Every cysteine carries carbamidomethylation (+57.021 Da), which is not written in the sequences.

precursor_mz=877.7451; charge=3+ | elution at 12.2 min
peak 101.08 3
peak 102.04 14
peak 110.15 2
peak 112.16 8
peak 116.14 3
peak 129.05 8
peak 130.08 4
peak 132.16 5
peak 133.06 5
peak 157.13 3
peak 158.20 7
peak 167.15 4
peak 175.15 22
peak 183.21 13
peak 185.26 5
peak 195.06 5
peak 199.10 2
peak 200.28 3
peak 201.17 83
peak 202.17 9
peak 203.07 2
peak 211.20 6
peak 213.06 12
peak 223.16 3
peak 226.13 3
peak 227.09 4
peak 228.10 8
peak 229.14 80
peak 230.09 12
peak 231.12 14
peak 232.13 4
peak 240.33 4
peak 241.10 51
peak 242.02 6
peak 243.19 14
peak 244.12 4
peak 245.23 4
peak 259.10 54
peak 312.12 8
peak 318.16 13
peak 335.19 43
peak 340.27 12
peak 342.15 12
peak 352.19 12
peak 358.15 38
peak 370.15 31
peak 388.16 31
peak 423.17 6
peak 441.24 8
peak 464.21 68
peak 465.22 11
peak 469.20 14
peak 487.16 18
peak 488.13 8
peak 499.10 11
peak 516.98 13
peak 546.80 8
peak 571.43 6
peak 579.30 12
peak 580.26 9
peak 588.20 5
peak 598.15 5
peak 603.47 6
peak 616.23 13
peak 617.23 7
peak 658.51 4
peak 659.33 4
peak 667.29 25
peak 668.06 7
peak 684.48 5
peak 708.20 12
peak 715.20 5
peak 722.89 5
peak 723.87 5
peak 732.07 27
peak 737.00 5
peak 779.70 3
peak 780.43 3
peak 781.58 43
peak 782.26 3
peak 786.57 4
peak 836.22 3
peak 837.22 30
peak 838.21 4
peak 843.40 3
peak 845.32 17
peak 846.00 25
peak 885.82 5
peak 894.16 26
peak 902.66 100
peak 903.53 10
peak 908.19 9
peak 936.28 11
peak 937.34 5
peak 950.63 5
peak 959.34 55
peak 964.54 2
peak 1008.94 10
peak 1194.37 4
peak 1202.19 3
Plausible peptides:
* VEEEEVLNQVEQLRVEEDECR: 99%
PTMs: only the fixed ones; Theoretical neutral mass: 2630.2130 Da; Cleavages seen: 18 of 20; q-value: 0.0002; Measured neutral mass: 2630.213 Da; Residues the ladder does not order: V1-E2, Q12-L13
Assignments: 157.13 y1-18, 175.15 y1, 201.17 a2, 211.20 b2-18, 229.14 b2, 318.16 y2-17, 335.19 y2, 358.15 b3, 464.21 y3, 465.22 y3 M+1, 469.20 b4-18, 487.16 b4, 546.80 y8^2, 579.30 y4, 616.23 b5, 667.29 y10^2, 708.20 y5, 732.07 y11^2, 781.58 y12^2, 837.22 y6, 838.21 y6 M+1, 845.32 y13^2, 902.66 y14^2, 936.28 y7, 937.34 y7 M+1, 959.34 y15^2, 1008.94 y16^2, 1202.19 y19^2

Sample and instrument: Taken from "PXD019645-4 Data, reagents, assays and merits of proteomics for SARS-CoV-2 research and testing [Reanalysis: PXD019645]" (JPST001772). The protease here was trypsin. The instrument in this experiment was Orbitrap Fusion Lumos. Fragment tolerance: 0.5 m/z.